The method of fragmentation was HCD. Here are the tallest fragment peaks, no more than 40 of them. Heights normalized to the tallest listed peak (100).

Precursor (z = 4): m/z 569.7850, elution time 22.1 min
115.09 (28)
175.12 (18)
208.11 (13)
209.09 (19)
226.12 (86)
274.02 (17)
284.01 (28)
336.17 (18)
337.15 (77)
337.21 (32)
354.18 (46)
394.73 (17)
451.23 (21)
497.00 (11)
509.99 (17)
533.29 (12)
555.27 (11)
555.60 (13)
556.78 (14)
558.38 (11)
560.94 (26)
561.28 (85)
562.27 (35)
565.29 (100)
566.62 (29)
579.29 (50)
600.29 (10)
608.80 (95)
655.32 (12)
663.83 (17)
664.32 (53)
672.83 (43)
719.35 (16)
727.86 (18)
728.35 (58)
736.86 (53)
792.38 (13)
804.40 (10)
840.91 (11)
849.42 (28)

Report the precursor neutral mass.
Subtract 1.00728 from the m/z and multiply the result by 4: 2275.111 Da.

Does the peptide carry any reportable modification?
No.

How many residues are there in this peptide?
Length: 19 residues.

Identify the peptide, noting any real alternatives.
1) QPQPQPQQQSPEDDDRKVR - 0.85
2) PQQPQPQQQSPEDDDRKVR - 0.15

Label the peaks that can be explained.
{"y1": 175.12, "b2-H2O": 208.11, "b2-NH3": 209.09, "b2": 226.12, "b3-H2O": 336.17, "b3-NH3": 337.15, "y5²⁺": 337.21, "b3": 354.18, "y6²⁺": 394.73, "b4": 451.23, "y9-NH3²⁺": 556.78, "y4": 558.38, "b5-H2O": 561.28, "y9²⁺": 565.29, "y14³⁺": 566.62, "b5": 579.29, "y10-NH3²⁺": 600.29, "y10²⁺": 608.80, "y11-H2O²⁺": 663.83, "y11-NH3²⁺": 664.32, "y11²⁺": 672.83, "y12-H2O²⁺": 727.86, "y12-NH3²⁺": 728.35, "y12²⁺": 736.86, "y13-NH3²⁺": 792.38, "b7": 804.40, "y14²⁺": 849.42}

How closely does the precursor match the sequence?
Since the calculated m/z is 569.7808, the error works out to +7.4 ppm.

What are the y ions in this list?
y1, y4, y5, y6, y9, y10, y11, y12 and y14.